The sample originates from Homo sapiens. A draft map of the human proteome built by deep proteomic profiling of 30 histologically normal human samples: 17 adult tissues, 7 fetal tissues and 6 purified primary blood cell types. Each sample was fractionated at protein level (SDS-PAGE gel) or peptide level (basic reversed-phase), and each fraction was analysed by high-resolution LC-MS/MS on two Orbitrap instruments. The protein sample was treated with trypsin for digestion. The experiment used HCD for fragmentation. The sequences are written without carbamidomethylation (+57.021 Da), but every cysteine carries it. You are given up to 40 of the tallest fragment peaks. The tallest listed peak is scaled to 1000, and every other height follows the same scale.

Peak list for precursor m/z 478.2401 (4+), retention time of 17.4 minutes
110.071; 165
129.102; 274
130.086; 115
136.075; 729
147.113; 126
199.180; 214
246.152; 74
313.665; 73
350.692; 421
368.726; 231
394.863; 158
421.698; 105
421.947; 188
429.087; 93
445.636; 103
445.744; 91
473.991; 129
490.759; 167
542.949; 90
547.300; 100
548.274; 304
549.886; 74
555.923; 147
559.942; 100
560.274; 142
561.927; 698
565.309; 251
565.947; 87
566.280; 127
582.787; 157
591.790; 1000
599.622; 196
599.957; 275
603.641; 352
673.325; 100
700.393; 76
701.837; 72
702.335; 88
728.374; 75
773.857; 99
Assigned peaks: 110.07 = imm. H, 129.10 = y1-H2O, 130.09 = y1-NH3, 136.08 = imm. Y, 147.11 = y1, 199.18 = a2, 246.15 = y6+++, 368.73 = y6++, 394.86 = y10+++, 421.70 = y15++++, 421.95 = y15++++ iso1, 490.76 = y8++, 547.30 = b6-H2O, 548.27 = y9++, 561.93 = y15+++, 565.31 = b6, 582.79 = y10-H2O++, 591.79 = y10++, 599.62 = y16+++, 599.96 = y16+++ iso1, 673.33 = y11++, 701.84 = y12++, 702.34 = y12++ iso1, 728.37 = b7, 773.86 = y14++
Best candidate: IIHGSGYSDEDKRGFTK [possible, 60%] / IIHGSGYSDEDRKGFTK [unlikely, 35%]